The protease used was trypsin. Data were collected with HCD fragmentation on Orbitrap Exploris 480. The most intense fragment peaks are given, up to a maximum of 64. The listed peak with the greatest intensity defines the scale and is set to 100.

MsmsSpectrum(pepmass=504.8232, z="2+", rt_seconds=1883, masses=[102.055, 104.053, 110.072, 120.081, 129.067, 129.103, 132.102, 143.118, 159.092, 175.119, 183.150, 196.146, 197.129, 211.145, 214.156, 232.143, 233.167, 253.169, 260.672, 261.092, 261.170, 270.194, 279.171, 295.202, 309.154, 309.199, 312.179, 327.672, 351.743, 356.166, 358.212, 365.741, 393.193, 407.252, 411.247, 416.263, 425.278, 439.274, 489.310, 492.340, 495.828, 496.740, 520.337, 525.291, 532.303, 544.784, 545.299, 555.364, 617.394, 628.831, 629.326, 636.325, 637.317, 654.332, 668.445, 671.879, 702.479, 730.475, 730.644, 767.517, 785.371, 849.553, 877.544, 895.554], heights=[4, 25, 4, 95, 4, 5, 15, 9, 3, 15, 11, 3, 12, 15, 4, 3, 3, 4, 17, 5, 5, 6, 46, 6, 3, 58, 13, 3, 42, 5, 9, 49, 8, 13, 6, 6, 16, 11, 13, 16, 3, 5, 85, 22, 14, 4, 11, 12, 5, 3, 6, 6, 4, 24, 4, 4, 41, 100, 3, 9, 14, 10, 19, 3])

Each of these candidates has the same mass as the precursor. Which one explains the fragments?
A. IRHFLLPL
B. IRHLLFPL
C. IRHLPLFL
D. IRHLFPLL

Candidate C: IRHLPLFL.

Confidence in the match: confident
Peak labels: 110.072 -> imm H | 120.081 -> imm F | 132.102 -> y1 | 183.150 -> int. LP-CO | 211.145 -> int. LP | 253.169 -> b2-NH3 | 260.672 -> b4 2+ | 270.194 -> b2 | 279.171 -> y2 | 309.199 -> b5 2+ | 358.212 -> int. PLF | 365.741 -> b6 2+ | 407.252 -> b3 | 439.274 -> b7 2+ | 489.310 -> y4 | 492.340 -> a4 | 520.337 -> b4 | 617.394 -> b5 | 702.479 -> a6 | 730.475 -> b6 | 849.553 -> a7 | 877.544 -> b7 | 895.554 -> y7